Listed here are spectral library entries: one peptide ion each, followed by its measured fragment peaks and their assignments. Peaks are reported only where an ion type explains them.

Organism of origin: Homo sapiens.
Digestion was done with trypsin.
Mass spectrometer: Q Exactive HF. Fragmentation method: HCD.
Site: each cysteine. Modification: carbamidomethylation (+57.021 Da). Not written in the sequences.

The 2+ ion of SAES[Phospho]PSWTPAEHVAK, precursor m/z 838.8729
[129.102,0.10] y1-H2O
[131.082,0.17] a2
[147.113,0.11] y1
[159.077,0.19] b2
[218.150,0.20] y2
[237.135,0.05] int(HV)
[317.218,0.15] y3
[357.141,0.16] b4-H3PO4
[435.199,0.15] int(PAEH)
[454.193,0.12] b5-H3PO4
[454.277,0.21] y4
[534.268,0.22] int(PAEHV)
[605.306,0.13] int(PAEHVA)
[751.410,1.00] y7
[828.351,0.11] b8-H3PO4
[852.458,0.44] y8
[1038.537,0.16] y9
[1125.568,0.16] y10
[1222.618,0.22] y11
Certainty: very high

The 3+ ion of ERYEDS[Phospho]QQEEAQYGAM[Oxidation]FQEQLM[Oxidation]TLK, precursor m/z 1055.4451
[241.082,0.22] int(EE-H2O)
[258.109,0.23] int(QE)
[259.093,0.31] int(EE)
[276.102,0.29] int(GAM[Oxidation])
[286.151,0.23] b2
[292.129,0.25] int(QY)
[361.245,0.73] y3
[508.281,0.69] y4
[574.237,0.30] b9-H3PO4²⁺
[578.256,0.41] b4
[621.365,0.50] y5
[623.226,0.25] b9²⁺
[638.758,0.26] b10-H3PO4²⁺
[674.276,0.26] b11-H3PO4²⁺
[685.425,0.23] y6-CH4SO
[693.285,0.57] b5
[749.424,0.43] y6
[762.305,0.48] b6-H3PO4
[814.469,0.47] y7-CH4SO
[878.465,0.76] y7
[890.363,0.72] b7-H3PO4
[942.527,0.45] y8-CH4SO
[989.498,0.25] y8-NH3
[1006.526,0.44] y8
[1018.423,0.56] b8-H3PO4
[1089.594,0.45] y9-CH4SO
[1147.466,0.51] b9-H3PO4
[1153.592,1.00] y9
[1227.433,0.25] b9-H2O
[1236.627,0.51] y10-CH4SO
[1245.443,0.35] b9
[1276.508,0.60] b10-H3PO4
[1307.661,0.29] y11-CH4SO
[1347.547,0.57] b11-H3PO4
[1356.481,0.21] b10-H2O
[1364.688,0.71] y12-CH4SO
[1374.482,0.24] b10
[1428.688,0.48] y12
[1445.521,0.33] b11
[1475.604,0.59] b12-H3PO4
[1527.755,0.48] y13-CH4SO
[1573.577,0.34] b12
[1591.746,0.27] y13
[1638.664,0.34] b13-H3PO4
Certainty: very high